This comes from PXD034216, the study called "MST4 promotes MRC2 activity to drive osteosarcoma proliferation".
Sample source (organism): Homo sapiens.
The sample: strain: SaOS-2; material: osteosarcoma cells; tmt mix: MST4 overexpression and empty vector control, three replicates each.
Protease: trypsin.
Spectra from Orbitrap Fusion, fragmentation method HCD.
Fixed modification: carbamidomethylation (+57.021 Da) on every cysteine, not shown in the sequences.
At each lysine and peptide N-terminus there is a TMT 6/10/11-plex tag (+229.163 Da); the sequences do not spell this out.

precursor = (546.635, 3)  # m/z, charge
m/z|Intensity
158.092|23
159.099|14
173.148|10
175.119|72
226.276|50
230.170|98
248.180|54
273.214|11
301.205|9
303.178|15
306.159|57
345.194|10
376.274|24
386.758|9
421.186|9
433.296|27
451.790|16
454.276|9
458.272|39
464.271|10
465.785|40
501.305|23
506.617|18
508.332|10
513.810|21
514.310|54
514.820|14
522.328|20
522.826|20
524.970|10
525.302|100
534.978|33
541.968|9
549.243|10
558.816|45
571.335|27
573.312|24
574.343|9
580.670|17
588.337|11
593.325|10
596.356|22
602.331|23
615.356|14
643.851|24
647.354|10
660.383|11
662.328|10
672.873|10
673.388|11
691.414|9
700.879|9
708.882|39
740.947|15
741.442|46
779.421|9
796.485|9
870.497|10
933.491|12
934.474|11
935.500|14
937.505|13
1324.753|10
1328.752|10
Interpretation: DLDKADSM[Oxidation]IR (0.99)
Modifications: oxidation on M8
Elemental formula: C63[13C]8H122N16[15N]2O23S
Backbone bonds with an ion: 7 of 9
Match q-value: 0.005
Source protein: Plectin (PLEC, Q15149)
Neutral mass: 1636.883 Da
Order not fixed by the main ion series: L2-D3, M8-I9
Peak identities: parent-CH4SO+++ 525.302, whole tag 230.170, y1 175.119, b6++ 558.816, b4++ 465.785, y4-CH4SO 458.272, b3 573.312, b5++ 501.305, b7++ 602.331, y1-NH3 158.092, y9-CH4SO++ 615.356, b7-H2O++ 593.325, y9++ 647.354, b1 345.194